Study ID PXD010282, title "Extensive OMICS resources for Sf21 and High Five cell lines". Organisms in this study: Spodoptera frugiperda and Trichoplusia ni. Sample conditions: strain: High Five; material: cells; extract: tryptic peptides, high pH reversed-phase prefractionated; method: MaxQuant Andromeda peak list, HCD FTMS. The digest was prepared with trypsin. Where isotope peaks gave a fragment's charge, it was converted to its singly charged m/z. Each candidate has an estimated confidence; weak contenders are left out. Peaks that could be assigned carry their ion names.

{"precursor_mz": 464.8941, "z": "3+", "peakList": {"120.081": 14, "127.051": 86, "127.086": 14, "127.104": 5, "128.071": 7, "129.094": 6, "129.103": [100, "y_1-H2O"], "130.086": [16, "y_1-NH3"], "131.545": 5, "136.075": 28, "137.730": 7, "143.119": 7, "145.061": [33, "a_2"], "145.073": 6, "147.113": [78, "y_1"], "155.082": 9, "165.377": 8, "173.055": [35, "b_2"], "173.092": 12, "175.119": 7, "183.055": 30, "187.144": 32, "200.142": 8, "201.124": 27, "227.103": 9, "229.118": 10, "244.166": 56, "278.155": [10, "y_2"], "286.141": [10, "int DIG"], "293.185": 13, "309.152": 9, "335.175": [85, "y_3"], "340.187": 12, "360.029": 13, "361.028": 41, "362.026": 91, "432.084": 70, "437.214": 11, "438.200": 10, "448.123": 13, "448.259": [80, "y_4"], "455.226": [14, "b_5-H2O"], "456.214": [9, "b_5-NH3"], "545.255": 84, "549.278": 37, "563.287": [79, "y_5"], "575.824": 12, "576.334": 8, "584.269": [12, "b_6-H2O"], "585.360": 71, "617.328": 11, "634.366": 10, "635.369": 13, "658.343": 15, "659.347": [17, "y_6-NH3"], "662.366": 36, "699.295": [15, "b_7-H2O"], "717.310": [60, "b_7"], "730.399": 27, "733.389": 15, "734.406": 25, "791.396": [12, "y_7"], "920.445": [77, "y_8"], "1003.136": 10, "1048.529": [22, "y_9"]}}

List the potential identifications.
GDATKEDIDIGMK (high, 99%)

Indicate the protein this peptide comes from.
3-hydroxyacyl-CoA dehydrogenase (SFRICE_009004, A0A2H1WMB9, Spodoptera frugiperda), residues 229 to 241 (other genes whose proteins hold it: 2).

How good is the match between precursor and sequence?
Against the calculated m/z of 464.8940, the error is +0.2 ppm.

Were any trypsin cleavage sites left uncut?
The peptide has 1, after K5.

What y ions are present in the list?
y1, y2, y3, y4, y5, y7, y8 and y9.